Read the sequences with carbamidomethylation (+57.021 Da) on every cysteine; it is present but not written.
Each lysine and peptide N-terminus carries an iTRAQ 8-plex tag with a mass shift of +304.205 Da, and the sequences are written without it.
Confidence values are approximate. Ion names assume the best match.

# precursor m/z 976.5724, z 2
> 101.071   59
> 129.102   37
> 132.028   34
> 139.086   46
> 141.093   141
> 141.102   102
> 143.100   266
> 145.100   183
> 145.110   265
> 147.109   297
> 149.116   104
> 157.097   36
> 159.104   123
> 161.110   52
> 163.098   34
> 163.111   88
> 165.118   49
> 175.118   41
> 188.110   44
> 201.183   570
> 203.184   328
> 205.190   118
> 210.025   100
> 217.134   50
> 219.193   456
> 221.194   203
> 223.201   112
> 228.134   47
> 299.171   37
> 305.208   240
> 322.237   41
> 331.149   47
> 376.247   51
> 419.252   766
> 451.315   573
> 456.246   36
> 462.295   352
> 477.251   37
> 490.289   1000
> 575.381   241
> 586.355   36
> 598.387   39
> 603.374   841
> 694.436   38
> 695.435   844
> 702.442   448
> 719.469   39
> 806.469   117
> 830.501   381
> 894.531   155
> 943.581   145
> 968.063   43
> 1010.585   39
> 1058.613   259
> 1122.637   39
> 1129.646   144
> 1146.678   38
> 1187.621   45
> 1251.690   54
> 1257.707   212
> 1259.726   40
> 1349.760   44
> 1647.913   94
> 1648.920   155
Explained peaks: 451.315 is y(1) +K, 598.387 is y(2) +F, 695.435 is y(3) +P, 894.531 is y(5) +AQ, 1122.637 is y(7) +ID, 1349.760 is y(9) +VQ, 419.252 is b(1) +N, 490.289 is b(2) +A, 603.374 is b(3) +I, 702.442 is b(4) +V, 830.501 is b(5) +Q, 943.581 is b(6) +I, 1058.613 is b(7) +D, 1129.646 is b(8) +A, 1257.707 is b(9) +Q, 806.469 is y(4)-NH3, 586.355 is b(3)-NH3, 462.295 is a(2), 575.381 is a(3), 968.063 is parent-NH3 2+, 228.134 is int. VQ, 456.246 is int. VQID, 101.071 is Imm-Q
Ranking: {"NAIVQIDAQPFK": "99%"}
Mods: only the fixed ones; Formula: C75[13C]14H146N22[15N]2O24; Observed mass: 1951.130 Da

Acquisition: The sample is from Prorocentrum donghaiense. The study asks how temperature changes the proteome of the marine dinoflagellate Prorocentrum donghaiense. Cultures were acclimated semi-continuously at 19, 22, 25 and 28 °C, and two biological replicates per temperature were combined in one iTRAQ 8-plex set that was fractionated before LC-MS/MS. Conditions of this sample: material: cells; medium: K medium in filtered seawater (30 psu); itraq mix: 19, 22, 25 and 28 °C, two biological replicates each. Peptides were generated by digestion with trypsin. Spectra were recorded on Q Exactive using HCD fragmentation.